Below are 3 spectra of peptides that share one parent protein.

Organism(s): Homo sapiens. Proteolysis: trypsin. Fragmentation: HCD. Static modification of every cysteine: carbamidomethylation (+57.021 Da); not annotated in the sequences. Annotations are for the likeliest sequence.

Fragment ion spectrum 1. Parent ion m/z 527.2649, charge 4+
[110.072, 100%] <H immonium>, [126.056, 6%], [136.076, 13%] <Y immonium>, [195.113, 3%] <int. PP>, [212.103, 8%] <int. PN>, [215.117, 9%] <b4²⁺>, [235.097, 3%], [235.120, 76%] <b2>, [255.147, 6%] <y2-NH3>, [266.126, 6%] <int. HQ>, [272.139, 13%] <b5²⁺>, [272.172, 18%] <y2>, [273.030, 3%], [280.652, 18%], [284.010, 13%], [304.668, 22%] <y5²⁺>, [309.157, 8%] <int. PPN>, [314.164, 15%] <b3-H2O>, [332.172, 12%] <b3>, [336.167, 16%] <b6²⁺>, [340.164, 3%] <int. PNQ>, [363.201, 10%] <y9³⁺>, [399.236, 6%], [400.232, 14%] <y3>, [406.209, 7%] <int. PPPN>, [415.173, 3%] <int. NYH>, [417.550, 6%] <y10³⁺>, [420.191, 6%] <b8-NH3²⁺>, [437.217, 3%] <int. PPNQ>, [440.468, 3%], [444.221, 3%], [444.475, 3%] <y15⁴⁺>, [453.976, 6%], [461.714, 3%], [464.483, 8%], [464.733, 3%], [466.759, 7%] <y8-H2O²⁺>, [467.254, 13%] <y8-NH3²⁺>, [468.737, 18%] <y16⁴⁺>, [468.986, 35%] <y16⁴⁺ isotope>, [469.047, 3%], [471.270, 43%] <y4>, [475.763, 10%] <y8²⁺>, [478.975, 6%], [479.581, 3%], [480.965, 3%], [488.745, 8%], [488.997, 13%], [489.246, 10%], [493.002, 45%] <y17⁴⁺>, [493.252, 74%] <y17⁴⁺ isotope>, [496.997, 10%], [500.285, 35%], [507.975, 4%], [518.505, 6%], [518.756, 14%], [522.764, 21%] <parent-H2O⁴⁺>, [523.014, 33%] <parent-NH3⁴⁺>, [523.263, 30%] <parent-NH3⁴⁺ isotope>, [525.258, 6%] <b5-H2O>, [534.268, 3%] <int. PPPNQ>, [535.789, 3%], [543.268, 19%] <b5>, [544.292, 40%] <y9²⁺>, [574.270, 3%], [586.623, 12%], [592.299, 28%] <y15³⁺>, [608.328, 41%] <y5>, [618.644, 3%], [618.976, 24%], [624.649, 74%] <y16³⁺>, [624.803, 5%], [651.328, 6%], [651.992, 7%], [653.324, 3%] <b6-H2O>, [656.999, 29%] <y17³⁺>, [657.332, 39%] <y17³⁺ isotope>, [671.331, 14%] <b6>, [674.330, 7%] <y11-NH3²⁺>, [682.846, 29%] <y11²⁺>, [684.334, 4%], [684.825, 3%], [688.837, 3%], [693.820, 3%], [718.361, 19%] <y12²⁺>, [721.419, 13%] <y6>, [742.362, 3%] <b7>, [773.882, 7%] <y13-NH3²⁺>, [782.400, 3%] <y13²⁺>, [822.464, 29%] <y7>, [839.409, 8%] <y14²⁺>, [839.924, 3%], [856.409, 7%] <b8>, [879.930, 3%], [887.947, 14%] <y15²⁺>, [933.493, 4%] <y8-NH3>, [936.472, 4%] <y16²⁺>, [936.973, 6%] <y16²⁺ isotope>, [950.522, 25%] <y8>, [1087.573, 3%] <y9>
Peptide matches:
* HPPPNQANYHQTLHAQPR [0.99]

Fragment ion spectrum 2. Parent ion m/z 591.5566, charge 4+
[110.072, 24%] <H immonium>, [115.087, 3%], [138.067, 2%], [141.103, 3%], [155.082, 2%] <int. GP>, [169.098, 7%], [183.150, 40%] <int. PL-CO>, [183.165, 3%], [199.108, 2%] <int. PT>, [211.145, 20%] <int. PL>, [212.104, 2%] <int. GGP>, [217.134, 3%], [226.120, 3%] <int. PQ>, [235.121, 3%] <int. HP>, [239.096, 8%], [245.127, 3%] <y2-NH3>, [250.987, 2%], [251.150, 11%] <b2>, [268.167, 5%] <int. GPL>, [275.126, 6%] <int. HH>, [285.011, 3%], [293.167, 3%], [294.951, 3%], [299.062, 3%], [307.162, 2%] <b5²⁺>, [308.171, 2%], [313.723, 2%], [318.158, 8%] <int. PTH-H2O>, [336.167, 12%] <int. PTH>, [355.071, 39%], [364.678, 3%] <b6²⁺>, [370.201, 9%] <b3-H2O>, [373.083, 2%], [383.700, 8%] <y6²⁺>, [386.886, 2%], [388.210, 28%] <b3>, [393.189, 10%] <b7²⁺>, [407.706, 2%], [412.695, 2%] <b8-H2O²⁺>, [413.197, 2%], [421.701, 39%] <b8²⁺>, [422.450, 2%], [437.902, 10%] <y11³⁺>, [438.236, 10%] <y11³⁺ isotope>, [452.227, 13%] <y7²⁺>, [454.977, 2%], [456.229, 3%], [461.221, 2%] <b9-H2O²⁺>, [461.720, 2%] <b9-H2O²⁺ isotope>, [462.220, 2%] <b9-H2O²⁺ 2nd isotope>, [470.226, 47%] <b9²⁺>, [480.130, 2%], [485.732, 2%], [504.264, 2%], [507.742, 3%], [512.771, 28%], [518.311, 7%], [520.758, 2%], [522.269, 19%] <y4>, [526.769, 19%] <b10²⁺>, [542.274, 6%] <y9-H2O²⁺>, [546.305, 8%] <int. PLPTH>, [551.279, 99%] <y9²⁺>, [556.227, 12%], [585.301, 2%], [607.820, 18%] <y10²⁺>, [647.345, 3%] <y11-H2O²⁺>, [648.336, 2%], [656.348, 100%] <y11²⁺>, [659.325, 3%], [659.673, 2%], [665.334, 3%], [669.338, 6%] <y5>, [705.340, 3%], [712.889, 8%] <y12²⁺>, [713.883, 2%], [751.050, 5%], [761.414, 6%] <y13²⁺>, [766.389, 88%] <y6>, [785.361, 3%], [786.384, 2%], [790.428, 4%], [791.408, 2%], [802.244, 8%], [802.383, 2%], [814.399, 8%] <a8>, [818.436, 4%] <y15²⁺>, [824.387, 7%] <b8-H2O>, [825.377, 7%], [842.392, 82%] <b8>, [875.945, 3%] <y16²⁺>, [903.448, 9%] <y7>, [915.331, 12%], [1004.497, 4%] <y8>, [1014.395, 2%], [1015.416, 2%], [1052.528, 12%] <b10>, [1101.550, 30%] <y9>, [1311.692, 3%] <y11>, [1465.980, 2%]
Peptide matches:
* LHHPQDGGPLPLPTHPFPYSR [0.99]

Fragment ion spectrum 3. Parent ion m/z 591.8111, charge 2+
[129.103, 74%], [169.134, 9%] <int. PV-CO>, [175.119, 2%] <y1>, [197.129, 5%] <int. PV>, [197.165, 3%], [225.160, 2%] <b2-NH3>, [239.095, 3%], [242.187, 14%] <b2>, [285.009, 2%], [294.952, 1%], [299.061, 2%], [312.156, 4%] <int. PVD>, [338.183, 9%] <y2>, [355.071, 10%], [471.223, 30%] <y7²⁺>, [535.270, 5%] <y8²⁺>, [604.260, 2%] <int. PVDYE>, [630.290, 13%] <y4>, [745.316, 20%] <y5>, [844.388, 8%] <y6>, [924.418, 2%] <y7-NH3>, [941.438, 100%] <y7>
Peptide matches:
* LKPVDYEYR [0.99]

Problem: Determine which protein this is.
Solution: Mitogen-activated protein kinase kinase kinase 14 (MAP3K14, Q99558).

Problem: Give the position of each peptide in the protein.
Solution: LHHPQDGGPLPLPTHPFPYSR (242-262), LKPVDYEYR (386-394), HPPPNQANYHQTLHAQPR (674-691).

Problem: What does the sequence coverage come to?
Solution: Together they cover 48 out of 947 residues (5%).